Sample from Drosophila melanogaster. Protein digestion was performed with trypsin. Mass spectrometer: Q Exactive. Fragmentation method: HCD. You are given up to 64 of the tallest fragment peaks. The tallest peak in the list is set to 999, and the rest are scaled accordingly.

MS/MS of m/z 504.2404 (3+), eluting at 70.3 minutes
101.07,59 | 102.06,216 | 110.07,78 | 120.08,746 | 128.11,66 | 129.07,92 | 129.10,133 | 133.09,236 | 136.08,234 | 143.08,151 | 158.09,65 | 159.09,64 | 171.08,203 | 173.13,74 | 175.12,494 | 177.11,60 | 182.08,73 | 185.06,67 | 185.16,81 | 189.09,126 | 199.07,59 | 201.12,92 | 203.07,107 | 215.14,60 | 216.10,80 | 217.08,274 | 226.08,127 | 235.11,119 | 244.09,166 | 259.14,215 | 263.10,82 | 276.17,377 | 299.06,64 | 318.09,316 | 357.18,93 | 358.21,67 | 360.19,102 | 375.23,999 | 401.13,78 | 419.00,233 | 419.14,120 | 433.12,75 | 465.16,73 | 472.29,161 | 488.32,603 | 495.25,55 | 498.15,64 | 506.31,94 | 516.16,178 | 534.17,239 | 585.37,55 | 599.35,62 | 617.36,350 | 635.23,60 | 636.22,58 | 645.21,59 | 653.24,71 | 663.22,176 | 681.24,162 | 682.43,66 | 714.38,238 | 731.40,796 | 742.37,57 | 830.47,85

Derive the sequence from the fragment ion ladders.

Neutral precursor mass: 1509.699 Da, from m/z 504.2404 at charge 3+.

y series (read from the C-terminus; start 19.018, water plus a proton):
y1 175.12: +156.10 = R
y2 276.17: +101.05 = T
y3 375.23: +99.06 = V
y4 488.32: +113.09 = L/I
y5 617.36: +129.04 = E
y6 731.40: +114.04 = N
y7 830.47: +99.07 = V
Interval from the last y ion to the full peptide (MH+): 680.24 = an open gap

b ions in order from the N-terminus, measured from a proton (1.007):
b2 217.08: +216.07 = a gap consistent with D + T, or E + S
b4 419.14: +202.06 = a gap consistent with A + M, or C + V, or D + S
b5 534.17: +115.03 = D
b6 681.24: +147.07 = F

That gives <216.07><202.06>DFVNELVTR; these steps do not settle the rest. Read L as L or I.

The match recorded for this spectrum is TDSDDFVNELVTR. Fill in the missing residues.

- TD: calculated 216.075, observed 216.07
- SD: calculated 202.059, observed 202.06
The peptide's calculated mass is 1509.695 Da.

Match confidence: 0.99
Fragment annotation:
imm E	102.06
imm F	120.08
y1-NH3+	158.09
int VT-CO	173.13
y1+	175.12
int DS-H2O	185.06
a2+	189.09
b2-H2O+	199.07
int VT	201.12
int DS	203.07
int NE-CO	216.10
b2+	217.08
int NE-H2O	226.08
int DF-CO	235.11
int NE	244.09
y2-NH3+	259.14
int DF	263.10
y2+	276.17
int DSD	318.09
int NEL	357.18
y3-NH3+	358.21
y3+	375.23
b4-H2O+	401.13
b4+	419.14
int DSDD	433.12
int SDDF	465.16
y4+	488.32
b5-H2O+	516.16
b5+	534.17
y5-H2O+	599.35
y5+	617.36
a6+	653.24
b6-H2O+	663.22
b6+	681.24
y6-NH3+	714.38
y6+	731.40
y7+	830.47